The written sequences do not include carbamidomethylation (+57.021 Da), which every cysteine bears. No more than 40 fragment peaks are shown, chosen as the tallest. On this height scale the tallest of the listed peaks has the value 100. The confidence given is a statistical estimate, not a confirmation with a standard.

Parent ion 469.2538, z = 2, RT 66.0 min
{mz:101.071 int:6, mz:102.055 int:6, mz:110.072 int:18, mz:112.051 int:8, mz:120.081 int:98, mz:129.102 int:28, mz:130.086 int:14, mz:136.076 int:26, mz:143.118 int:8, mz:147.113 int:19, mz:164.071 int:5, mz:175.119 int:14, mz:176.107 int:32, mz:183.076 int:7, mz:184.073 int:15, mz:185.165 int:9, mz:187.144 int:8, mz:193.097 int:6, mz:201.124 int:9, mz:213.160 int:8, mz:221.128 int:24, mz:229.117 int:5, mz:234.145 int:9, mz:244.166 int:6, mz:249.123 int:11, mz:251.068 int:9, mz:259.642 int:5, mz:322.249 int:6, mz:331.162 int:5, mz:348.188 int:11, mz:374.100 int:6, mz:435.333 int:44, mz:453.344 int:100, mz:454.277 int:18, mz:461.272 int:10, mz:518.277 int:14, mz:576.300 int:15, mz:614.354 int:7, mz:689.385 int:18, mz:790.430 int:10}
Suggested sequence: FTLDINSK (confidence 0.99)
PTMs: none | Molecular formula: C42H68N10O14 | Calculated mass: 936.4916 Da | Precursor error: +1.5 ppm | Matched intensity: 40% | Backbone bonds with an ion: 7 of 7 | Source protein: Lipoxygenase (D9Q98_005627, A0A9D4TMF6) | Taxon: Chlorella vulgaris | Observed mass: 936.493 Da | Residues whose order the peaks leave open: none
Explained peaks:
y1: 147.113
y2: 234.145
y3: 348.188
y4: 461.272
y5: 576.300
y6: 689.385
y7: 790.430
b2: 249.123
y1-H2O: 129.102
y1-NH3: 130.086
y3-NH3: 331.162
a2: 221.128
immonium F: 120.081

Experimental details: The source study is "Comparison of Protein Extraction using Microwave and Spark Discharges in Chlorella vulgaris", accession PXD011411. The sample originates from Chlorella vulgaris. Experimental condition: material: whole cells; treatment: spark discharge; extract: pellet; time: directly processed. The protease here was trypsin. The fragmentation method was HCD, and the measurements were made on Q Exactive.